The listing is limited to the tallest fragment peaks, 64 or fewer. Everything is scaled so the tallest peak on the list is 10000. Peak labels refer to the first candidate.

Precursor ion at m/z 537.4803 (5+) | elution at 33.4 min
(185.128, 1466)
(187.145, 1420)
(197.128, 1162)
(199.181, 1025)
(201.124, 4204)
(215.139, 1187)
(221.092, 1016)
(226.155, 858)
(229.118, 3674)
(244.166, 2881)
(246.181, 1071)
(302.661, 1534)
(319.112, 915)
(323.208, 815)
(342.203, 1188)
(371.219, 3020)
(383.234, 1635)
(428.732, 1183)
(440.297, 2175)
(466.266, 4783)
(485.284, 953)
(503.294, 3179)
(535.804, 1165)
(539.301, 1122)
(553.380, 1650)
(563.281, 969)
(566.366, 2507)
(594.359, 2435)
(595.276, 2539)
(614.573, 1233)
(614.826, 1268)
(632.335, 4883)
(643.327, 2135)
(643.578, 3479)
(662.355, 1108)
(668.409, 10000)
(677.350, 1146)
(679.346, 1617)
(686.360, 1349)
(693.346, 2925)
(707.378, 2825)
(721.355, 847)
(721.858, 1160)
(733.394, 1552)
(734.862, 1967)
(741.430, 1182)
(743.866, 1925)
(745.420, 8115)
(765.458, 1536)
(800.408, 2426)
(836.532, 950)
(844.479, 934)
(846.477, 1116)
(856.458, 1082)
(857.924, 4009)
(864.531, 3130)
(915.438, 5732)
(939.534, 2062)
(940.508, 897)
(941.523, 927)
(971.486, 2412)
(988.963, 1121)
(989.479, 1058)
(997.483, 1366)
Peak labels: 201.124 is a2; 229.118 is b2; 246.181 is y2; 371.219 is y6++; 428.732 is y7++; 466.266 is y4; 594.359 is y5; 741.430 is y6; 800.408 is b14++; 856.458 is y7; 971.486 is y8
Peptide: IDGEDVRRPYTPVTLDDFKGYVK 0.90
Modified residues: none; Elemental formula: C121H187N31O38; Calculated mass: 2682.3653 Da; Bond coverage: 8 of 22; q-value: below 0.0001; Source protein: NADH cytochrome b5 reductase 3 (EmuJ_000865900, A0A068YCN9); Location: 116-138; Organism: Echinococcus multilocularis; Measured neutral mass: 2682.365 Da

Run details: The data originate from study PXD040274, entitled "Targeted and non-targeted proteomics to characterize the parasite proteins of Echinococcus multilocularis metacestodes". Taxonomy: Echinococcus multilocularis. Conditions of this sample: material: metacestode vesicle tissue; method: nanoLC C18, Q Exactive, data-dependent label-free. Enzyme used for proteolysis: trypsin. Fragmentation mode: HCD.